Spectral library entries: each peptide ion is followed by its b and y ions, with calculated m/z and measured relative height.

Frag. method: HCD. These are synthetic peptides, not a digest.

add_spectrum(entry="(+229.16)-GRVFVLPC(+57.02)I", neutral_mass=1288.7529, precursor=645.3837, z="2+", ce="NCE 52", masses=[132.1019,287.1917,292.1326,345.2184,389.1853,394.7527,443.2928,542.3612,689.4296,788.4980,901.5821], heights=[11,27,100,82,27,23,86,25,84,30,11], annotation=["y1","b1","y2","b4^2","y3","b5^2","b2","b3","b4","b5","b6"])

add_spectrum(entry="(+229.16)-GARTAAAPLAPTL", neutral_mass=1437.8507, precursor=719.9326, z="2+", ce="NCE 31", masses=[233.1496,330.2024,379.2296,401.2395,414.7481,519.8165,555.3351,603.8615,611.3763,654.3853,757.4518,828.4889,1038.6257,1109.6628], heights=[21,100,1,13,7,40,89,8,4,14,2,7,8,34], annotation=["y2","y3","b6^2","y4","b7^2","b9^2","b10^2","b11^2","y6","b12^2","b6","b7","b9","b10"])

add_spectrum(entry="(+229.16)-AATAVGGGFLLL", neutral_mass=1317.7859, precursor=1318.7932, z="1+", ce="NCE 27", masses=[301.2073,372.2444,473.2921,544.3292,643.3976,676.4028,700.4191,757.4406,775.4713,814.4620,846.5084,947.5560,961.5305,1018.5931,1074.6145,1187.6986], heights=[9,13,18,44,100,2,29,21,4,25,2,2,58,3,87,94], annotation=["b1","b2","b3","b4","b5","y7","b6","b7","y8","b8","y9","y10","b9","y11","b10","b11"])

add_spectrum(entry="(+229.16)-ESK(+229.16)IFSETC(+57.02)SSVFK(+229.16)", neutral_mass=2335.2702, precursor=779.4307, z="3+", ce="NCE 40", masses=[359.2128,376.2757,402.2550,446.2448,458.7970,523.3442,532.3312,575.8472,622.4125,640.3685,690.8924,709.4446,770.9077,796.4766,803.5027,814.4237,857.9398,916.5868,956.5073,981.0082,989.5396,1057.5549,1063.6552,1150.6873,1186.5975,1273.6295,1279.7299,1420.6980,1533.7821,1714.8722], heights=[26,98,38,9,29,100,33,28,30,47,27,36,22,39,19,20,19,15,23,4,10,27,10,6,10,20,7,10,3,3], annotation=["b1","y1","b3^2","b2","b4^2","y2","b5^2","b6^2","y3","b7^2","b8^2","y4","b9^2","y5","b3","b10^2","b11^2","b4","y6","b13^2","y13^2","y7","b5","b6","y8","y9","b7","y10","y11","b11"])

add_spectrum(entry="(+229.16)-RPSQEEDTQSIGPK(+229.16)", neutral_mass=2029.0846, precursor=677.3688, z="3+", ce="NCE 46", masses=[237.1679,242.1657,285.6817,349.7110,376.2757,386.2713,414.2323,473.3285,478.7536,483.3241,530.3500,536.2670,570.3561,586.7909,643.4340,650.8202,694.3362,698.4147,730.4661,827.4573,858.5247,956.4999,1071.5269,1172.5745,1300.6331], heights=[14,1,5,6,76,25,17,61,20,1,97,100,6,13,15,10,2,4,12,8,1,8,32,5,2], annotation=["y2^2","b2^2","b3^2","b4^2","y1","b1","b5^2","y2","b6^2","b2","y3","b7^2","b3","b8^2","y4","b9^2","b10^2","b4","y5","b5","y6","b6","b7","b8","b9"])

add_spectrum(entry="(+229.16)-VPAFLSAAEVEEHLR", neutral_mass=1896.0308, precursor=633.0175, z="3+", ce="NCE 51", masses=[175.1190,213.1346,288.2030,329.2386,425.2619,426.2914,497.3285,554.3045,644.3969,683.3471,757.4810,782.4155,844.5130,911.4581,982.4952,1140.5643], heights=[27,1,9,100,14,14,91,10,60,9,5,8,2,3,4,2], annotation=["y1","y3^2","y2","b1","y3","b2","b3","y4","b4","y5","b5","y6","b6","y7","y8","y10"])

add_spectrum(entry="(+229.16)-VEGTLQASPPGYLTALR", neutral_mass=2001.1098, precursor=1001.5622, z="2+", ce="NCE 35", masses=[175.1190,288.2030,329.2386,359.2401,445.7584,458.2812,460.2878,494.2847,515.3027,573.3719,616.3503,729.4344,736.4352,793.4567,857.4930,890.5094,928.5301,987.5622,1015.5621,1074.5942,1145.6313,1266.6891,1273.6899,1386.7739,1429.7524,1487.8217,1542.8365,1544.8431,1643.8842,1673.8857,1828.0054], heights=[36,6,49,7,1,45,6,3,20,6,50,38,5,4,56,14,48,100,59,39,41,2,33,23,2,9,2,40,2,38,10], annotation=["y1","y2","b1","y3","y8^2","b2","y4","y9^2","b3","y5","b4","b5","y6","y7","b6","y8","b7","y9","b8","y10","y11","b11","y12","y13","b12","y14","b13","y15","b14","y16","b16"])

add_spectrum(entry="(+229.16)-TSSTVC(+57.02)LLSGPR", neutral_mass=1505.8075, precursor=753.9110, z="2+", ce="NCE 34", masses=[175.1190,272.1717,329.1932,331.2179,416.2252,418.2499,505.2820,529.3093,606.3297,642.3933,705.3980,802.4240,865.4287,901.4924,978.5128,1002.5401,1089.5721,1091.5968,1176.6041,1178.6288,1235.6503,1332.7031], heights=[100,46,40,100,28,46,24,20,63,18,89,40,96,25,97,49,42,52,66,49,22,20], annotation=["y1","y2","y3","b1","y4","b2","b3","y5","b4","y6","b5","y7","b6","y8","b7","y9","y10","b8","y11","b9","b10","b11"])

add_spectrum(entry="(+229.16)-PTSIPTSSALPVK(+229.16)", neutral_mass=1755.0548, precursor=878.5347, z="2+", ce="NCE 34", masses=[376.2757,428.2707,475.3441,515.3027,572.3969,628.3867,685.4810,725.4395,756.5181,826.4872,843.5501,913.5192,930.5822,1000.5513,1031.6299,1071.5884,1128.6826,1184.6724,1241.7666,1380.7936], heights=[36,12,2,58,100,75,12,1,4,3,4,2,3,3,2,9,31,11,1,1], annotation=["y1","b2","y2","b3","y3","b4","y4","b5","y5","b6","y6","b7","y7","b8","y8","b9","y9","b10","y10","b12"])

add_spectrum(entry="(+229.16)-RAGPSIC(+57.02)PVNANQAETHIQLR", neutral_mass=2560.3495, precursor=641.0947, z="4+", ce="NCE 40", masses=[175.1190,288.2030,306.1950,333.7059,349.7110,384.2298,386.2713,406.2530,416.2616,484.2696,486.2683,514.3299,529.3456,534.7947,584.3289,641.3504,666.4045,676.8690,733.8904,767.4523,796.4199,797.9197,811.4988,896.4948,897.9595,967.5320,971.5294,1095.5906,1167.6506,1209.6334,1280.6705,1281.6935,1394.7135], heights=[24,6,1,8,11,3,3,23,17,2,100,3,26,14,44,84,22,21,17,25,3,7,7,26,3,26,9,8,3,5,2,3,2], annotation=["y1","y2","b4^2","y5^2","b5^2","y6^2","b1","b6^2","y3","y8^2","b7^2","b3","y4","b8^2","b9^2","b10^2","y5","b11^2","b12^2","y6","b20^3","b13^2","b6","y7","b15^2","y8","b7","y9","b9","y10","y11","b10","y12"])

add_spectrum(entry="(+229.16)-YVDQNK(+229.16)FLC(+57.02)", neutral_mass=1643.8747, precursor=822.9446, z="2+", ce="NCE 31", masses=[393.2336,492.3019,603.8478,607.3289,677.3820,733.9240,735.3875,796.4589,849.4304,910.5018,1038.5604,1153.5873,1252.6558], heights=[33,17,39,78,78,100,11,11,11,11,50,28,22], annotation=["b1","b2","b6^2","b3","b7^2","b8^2","b4","y4","b5","y5","y6","y7","y8"])

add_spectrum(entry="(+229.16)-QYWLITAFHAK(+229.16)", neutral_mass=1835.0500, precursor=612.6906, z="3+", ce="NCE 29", masses=[120.0811,292.6895,366.2237,376.2757,447.3128,452.2661,584.3718,695.3795,707.3714,731.4402,820.4555,903.5250,933.5396,1034.5873,1105.6244,1252.6927], heights=[17,69,33,70,100,15,66,36,12,32,49,17,14,9,35,28], annotation=["imm. F","y3^2","y4^2","y1","y2","y6^2","y3","b9^2","b3","y4","b4","y6","b5","b6","b7","b8"])

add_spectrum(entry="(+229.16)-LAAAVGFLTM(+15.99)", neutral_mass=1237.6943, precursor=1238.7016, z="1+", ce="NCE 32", masses=[166.0532,267.1009,343.2543,380.1850,414.2914,485.3285,556.3656,584.2748,655.4340,683.3433,712.4555,859.5239,972.6080,1073.6556], heights=[2,6,18,1,25,44,100,1,87,2,60,80,55,26], annotation=["y1","y2","b1","y3","b2","b3","b4","y5","b5","y6","b6","b7","b8","b9"])